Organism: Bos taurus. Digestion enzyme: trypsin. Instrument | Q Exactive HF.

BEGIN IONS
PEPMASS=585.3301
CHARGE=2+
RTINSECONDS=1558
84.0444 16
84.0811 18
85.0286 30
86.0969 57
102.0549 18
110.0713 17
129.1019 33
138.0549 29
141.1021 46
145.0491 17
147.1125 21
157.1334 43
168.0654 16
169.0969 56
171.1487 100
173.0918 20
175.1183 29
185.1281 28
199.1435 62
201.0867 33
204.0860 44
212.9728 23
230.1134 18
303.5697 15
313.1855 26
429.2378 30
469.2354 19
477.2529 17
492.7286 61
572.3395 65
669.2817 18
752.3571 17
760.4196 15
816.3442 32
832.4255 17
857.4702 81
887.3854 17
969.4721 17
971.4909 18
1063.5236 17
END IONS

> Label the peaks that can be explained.
immonium Q-NH3: 84.0444
immonium K-NH3: 84.0811
immonium L/I: 86.0969
y1-H2O: 129.1019
y1: 147.1125
a2: 171.1487
b2: 199.1435
b3: 313.1855
y8++: 429.2378
y9-H2O++: 477.2529
y5: 572.3395
y7: 760.4196
y8: 857.4702

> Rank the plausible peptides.
#1 VVNPSTPSQLK (99%)